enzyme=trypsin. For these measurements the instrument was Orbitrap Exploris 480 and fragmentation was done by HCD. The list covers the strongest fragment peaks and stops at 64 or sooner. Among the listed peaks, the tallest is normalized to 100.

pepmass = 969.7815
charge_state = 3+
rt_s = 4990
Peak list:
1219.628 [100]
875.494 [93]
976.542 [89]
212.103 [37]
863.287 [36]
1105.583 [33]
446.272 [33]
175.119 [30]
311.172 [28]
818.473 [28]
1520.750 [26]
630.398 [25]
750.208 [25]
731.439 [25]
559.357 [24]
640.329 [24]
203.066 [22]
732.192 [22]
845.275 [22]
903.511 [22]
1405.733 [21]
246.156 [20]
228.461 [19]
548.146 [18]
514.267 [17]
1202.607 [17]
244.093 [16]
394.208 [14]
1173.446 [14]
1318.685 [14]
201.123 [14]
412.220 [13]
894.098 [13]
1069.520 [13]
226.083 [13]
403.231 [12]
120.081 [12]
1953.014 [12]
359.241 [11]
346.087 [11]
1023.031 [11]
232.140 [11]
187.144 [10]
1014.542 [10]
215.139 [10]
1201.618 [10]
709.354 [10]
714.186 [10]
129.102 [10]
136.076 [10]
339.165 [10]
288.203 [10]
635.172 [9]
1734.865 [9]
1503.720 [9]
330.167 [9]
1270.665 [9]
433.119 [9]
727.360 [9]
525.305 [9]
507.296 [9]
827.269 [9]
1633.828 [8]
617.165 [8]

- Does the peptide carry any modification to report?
  Negative.

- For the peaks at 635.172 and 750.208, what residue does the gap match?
  The gap is 115.036, which matches aspartate (D), residue mass 115.027.

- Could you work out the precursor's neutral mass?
  Neutral mass = 3 × (m/z − 1.00728) = 2906.323 Da.

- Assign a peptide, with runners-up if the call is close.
  SDSDDDDLPNVTLDSVNETGSTALSIAR, 99%

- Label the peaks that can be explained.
  1219.63: y12, 875.49: y9, 976.54: y10, 212.10: internal-PN, 863.29: b8, 1105.58: y11, 446.27: y4, 175.12: y1, 311.17: internal-PNV, 818.47: y8, 1520.75: y15, 630.40: y6, 750.21: b7, 731.44: y7, 559.36: y5, 640.33: internal-PNVTLD, 203.07: b2, 732.19: b7-H2O, 845.28: b8-H2O, 1405.73: y14, 246.16: y2, 1202.61: y12-NH3, 244.09: internal-NE, 1173.45: b11, 1318.69: y13, 201.12: internal-VT, 412.22: internal-PNVT, 226.08: internal-NE-H2O, 359.24: y3, 346.09: internal-DDD, 1023.03: y20(2+), 187.14: internal-TL-CO, 215.14: internal-TL, 1201.62: y12-H2O, 635.17: b6, 1734.87: y17, 1503.72: y15-NH3, 330.17: internal-TLD, 433.12: internal-DSDD, 525.31: internal-PNVTL, 1633.83: y16, 617.17: b6-H2O

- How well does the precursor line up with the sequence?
  The error is -1.3 ppm relative to the theoretical m/z of 969.7828.

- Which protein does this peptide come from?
  Krueppel-like factor 12 (KLF12, Q9Y4X4), residues 238 to 265.

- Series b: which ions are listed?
  b2, b6, b7, b8 and b11.

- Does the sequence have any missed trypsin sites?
  There are none.